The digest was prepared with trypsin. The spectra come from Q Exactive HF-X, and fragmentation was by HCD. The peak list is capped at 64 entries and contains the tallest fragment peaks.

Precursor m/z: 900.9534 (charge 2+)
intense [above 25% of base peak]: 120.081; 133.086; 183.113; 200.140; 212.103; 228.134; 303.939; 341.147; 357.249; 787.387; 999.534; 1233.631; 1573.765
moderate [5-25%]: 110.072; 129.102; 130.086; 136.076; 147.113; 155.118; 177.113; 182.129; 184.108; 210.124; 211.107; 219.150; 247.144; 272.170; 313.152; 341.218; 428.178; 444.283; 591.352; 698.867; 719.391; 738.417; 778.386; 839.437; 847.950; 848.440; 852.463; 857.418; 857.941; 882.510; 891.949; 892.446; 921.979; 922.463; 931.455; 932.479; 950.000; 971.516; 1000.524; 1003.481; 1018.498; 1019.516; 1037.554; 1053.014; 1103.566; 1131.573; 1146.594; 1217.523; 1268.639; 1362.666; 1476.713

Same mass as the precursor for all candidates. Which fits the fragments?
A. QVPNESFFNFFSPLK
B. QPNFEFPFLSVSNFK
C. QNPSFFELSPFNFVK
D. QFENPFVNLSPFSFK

A, QVPNESFFNFFSPLK. Matched b and y ions stand at 14 for A, 1 for B, 1 for C and 2 for D.

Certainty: high
Annotation:
147.113: y1+ +K
357.249: y3+ +PL
444.283: y4+ +S
591.352: y5+ +F
738.417: y6+ +F
852.463: y7+ +N
999.534: y8+ +F
1146.594: y9+ +F
1233.631: y10+ +S
1362.666: y11+ +E
1476.713: y12+ +N
1573.765: y13+ +P
787.387: y13++
228.134: b2+ +QV
129.102: y1-H2O+
130.086: y1-NH3+
778.386: y13-H2O++
210.124: b2-H2O+
211.107: b2-NH3+
200.140: a2+
891.949: p-H2O++
892.446: p-NH3++
184.108: internal PN-CO
212.103: internal PN
341.147: internal PNE
428.178: internal PNES
120.081: imm. F